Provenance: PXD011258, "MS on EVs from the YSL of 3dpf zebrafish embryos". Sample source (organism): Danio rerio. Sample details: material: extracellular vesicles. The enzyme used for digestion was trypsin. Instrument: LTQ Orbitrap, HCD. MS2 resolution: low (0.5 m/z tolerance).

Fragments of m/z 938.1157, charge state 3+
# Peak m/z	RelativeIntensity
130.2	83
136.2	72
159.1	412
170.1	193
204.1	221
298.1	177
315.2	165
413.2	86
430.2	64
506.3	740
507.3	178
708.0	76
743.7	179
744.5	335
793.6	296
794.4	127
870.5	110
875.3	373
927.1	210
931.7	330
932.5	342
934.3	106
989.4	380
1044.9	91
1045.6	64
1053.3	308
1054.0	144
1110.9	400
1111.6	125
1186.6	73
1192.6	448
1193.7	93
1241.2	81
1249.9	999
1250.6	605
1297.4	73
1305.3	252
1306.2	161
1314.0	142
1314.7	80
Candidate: WQDYDQDLYVGATVVRPGQDPYAR, 0.90
Modifications: none
Intensity explained: 67%
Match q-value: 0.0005
Protein's organism: Danio rerio
Measured neutral mass: 2811.325 Da
Peak annotations:
506.3 → y(4)
743.7 → y(14)^2+
793.6 → y(15)^2+
875.3 → y(16)^2+
931.7 → y(17)^2+
989.4 → y(18)^2+
1053.3 → y(19)^2+
1110.9 → y(20)^2+
1192.6 → y(21)^2+
1249.9 → y(22)^2+
1314.0 → y(23)^2+
315.2 → b(2)
430.2 → b(3)
708.0 → b(5)
298.1 → b(2)-NH3
413.2 → b(3)-NH3
934.3 → b(7)-NH3
932.5 → p-H2O^3+
136.2 → imm Y
159.1 → imm W
507.3 → y(4) 13C